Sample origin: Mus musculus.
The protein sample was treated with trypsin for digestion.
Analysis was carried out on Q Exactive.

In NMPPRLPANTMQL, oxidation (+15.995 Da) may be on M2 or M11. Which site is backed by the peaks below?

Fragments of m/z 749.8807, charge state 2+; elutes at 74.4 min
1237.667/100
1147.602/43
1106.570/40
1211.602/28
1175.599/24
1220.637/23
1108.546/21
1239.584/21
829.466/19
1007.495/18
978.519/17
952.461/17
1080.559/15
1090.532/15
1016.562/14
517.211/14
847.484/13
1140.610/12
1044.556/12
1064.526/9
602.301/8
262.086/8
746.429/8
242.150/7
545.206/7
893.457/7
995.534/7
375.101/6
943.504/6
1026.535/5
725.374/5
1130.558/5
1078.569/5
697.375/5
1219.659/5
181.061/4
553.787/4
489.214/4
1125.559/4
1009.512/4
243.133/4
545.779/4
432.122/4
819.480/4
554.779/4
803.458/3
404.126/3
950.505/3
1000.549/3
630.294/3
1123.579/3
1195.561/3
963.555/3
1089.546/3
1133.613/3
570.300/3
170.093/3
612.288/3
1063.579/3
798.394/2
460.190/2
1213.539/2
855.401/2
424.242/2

b9 at 1007.495, b10 at 1108.546 and y11 at 1237.667 can be explained by M2 but not by M11. The residue carrying it is M2: NM[+15.9949]PPRLPANTMQL.

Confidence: high
Marked peaks: y2-H2O 242.150 | y2-NH3 243.133 | b2 262.086 | b10-H2O++ 545.779 | b10++ 554.779 | b5 612.288 | a6 697.375 | b6 725.374 | b8-CH4SO 829.466 | b8 893.457 | b9-CH4SO 943.504 | b9 1007.495 | y9-NH3 1026.535 | b10-CH4SO 1044.556 | a10 1080.559 | b10-H2O 1090.532 | b10 1108.546 | y10-NH3 1123.579 | y10 1140.610 | y11-H2O 1219.659 | y11-NH3 1220.637 | y11 1237.667 | b11 1239.584